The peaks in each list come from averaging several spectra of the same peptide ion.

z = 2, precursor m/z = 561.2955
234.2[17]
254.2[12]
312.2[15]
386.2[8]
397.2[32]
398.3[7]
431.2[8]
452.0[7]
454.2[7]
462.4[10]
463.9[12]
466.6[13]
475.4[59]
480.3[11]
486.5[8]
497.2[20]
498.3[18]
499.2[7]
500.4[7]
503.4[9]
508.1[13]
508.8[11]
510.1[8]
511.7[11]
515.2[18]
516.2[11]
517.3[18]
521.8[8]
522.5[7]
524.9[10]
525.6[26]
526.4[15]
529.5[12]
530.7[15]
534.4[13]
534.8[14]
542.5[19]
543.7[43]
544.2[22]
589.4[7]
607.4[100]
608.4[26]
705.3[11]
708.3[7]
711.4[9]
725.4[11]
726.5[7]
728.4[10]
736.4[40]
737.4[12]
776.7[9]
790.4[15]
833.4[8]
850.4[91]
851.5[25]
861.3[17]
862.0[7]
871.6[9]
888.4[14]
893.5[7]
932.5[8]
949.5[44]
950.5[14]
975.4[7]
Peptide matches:
1. ATVNEPIYSK - high
PTMs: none
Calculated mass: 1120.5764 Da
Bond coverage: 7 of 9
Labelled peaks: 234.2 [y2]; 254.2 [b3-H2O]; 386.2 [b4]; 397.2 [y3]; 398.3 [y3 isotope]; 475.4 [y8 2+]; 497.2 [b5-H2O]; 515.2 [b5]; 589.4 [y5-H2O]; 607.4 [y5]; 608.4 [y5 isotope]; 708.3 [b7-NH3]; 725.4 [b7]; 736.4 [y6]; 737.4 [y6 isotope]; 833.4 [y7-NH3]; 850.4 [y7]; 851.5 [y7 isotope]; 888.4 [b8]; 932.5 [y8-NH3]; 949.5 [y8]; 950.5 [y8 isotope]; 975.4 [b9]

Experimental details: Sample: Schizosaccharomyces pombe. Tandem mass spectra were obtained by CID. MS2 resolution: low (0.5 m/z tolerance).